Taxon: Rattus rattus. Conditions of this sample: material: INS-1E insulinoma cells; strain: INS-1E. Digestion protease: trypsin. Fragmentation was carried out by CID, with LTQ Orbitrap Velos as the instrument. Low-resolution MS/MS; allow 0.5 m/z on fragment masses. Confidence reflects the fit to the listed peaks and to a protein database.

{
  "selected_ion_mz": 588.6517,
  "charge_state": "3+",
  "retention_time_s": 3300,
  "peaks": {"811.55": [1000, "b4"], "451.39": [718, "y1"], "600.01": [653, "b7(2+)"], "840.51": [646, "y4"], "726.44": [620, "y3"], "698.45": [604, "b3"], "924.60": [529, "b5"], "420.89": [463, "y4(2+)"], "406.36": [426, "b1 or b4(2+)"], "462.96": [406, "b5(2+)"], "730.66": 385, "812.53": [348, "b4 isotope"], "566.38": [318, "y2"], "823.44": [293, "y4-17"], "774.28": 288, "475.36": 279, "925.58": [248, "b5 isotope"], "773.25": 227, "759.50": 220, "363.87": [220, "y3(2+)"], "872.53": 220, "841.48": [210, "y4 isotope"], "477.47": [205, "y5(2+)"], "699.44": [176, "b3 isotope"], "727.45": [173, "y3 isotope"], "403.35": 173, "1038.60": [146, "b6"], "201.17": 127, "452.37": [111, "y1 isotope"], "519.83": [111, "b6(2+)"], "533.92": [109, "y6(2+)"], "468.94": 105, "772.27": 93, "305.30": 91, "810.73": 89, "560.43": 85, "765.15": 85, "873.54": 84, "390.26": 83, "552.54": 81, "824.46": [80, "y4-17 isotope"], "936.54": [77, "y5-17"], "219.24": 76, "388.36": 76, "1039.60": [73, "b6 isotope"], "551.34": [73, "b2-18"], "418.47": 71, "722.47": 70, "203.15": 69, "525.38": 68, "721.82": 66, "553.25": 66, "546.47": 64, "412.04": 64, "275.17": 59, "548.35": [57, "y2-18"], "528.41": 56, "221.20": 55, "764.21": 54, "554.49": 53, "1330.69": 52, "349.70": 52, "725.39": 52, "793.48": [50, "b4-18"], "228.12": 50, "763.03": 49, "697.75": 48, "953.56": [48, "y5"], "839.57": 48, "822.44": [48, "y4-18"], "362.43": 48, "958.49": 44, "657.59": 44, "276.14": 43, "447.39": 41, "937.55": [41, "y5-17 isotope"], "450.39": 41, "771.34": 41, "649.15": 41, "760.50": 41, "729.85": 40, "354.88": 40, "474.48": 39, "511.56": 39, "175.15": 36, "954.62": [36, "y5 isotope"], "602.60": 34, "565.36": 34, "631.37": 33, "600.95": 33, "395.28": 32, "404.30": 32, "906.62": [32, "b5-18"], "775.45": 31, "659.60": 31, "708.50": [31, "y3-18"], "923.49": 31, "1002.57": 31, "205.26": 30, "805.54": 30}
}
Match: (+304.21)-TYELLNC(+57.02)DK(+304.21)
Estimated probability: 99%
PTMs: an iTRAQ 8-plex tag on the N-terminus, carbamidomethylation on C7 and an iTRAQ 8-plex tag on K9; Molecular formula: C63[13C]14H126N18[15N]2O24S; Calculated mass: 1762.9385 Da; Error: -3.0 ppm; Explained intensity: 65%; Backbone bonds with an ion: 6 of 8; Neutral mass: 1762.933 Da; Order not fixed by the main ion series: T1-E3